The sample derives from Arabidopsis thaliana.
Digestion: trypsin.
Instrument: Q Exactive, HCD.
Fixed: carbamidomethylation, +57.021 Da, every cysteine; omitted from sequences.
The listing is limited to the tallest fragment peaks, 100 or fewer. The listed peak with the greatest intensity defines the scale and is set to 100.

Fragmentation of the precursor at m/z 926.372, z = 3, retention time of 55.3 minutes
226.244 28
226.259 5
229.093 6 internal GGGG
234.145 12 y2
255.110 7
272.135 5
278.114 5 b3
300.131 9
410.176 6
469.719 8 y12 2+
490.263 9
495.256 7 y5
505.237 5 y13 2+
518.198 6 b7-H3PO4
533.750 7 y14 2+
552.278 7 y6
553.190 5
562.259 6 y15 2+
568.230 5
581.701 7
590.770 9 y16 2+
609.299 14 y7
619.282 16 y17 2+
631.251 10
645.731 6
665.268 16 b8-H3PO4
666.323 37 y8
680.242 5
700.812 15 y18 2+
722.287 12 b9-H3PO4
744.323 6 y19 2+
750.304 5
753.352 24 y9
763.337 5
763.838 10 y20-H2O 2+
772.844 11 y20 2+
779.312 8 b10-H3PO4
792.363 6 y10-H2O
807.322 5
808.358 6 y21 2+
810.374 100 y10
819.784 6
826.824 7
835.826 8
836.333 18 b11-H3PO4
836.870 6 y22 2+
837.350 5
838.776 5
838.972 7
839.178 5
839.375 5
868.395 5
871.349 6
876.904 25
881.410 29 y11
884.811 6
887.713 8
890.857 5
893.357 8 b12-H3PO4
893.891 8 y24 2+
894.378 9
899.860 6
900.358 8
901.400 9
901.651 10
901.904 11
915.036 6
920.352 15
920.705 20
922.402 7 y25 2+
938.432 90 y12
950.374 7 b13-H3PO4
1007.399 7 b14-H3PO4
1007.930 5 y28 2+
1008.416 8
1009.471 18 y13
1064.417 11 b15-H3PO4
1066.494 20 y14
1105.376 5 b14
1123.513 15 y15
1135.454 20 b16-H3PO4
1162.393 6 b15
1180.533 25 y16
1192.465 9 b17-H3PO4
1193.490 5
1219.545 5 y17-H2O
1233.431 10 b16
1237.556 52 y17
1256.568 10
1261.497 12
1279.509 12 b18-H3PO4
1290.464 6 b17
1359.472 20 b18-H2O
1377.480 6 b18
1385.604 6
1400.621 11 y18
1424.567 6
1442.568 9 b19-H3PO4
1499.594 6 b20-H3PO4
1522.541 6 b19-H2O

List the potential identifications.
1. YGGGGGS[+79.9663]FGGGGGGGAGSYGGGGAGAGSGGGGGFSK | very high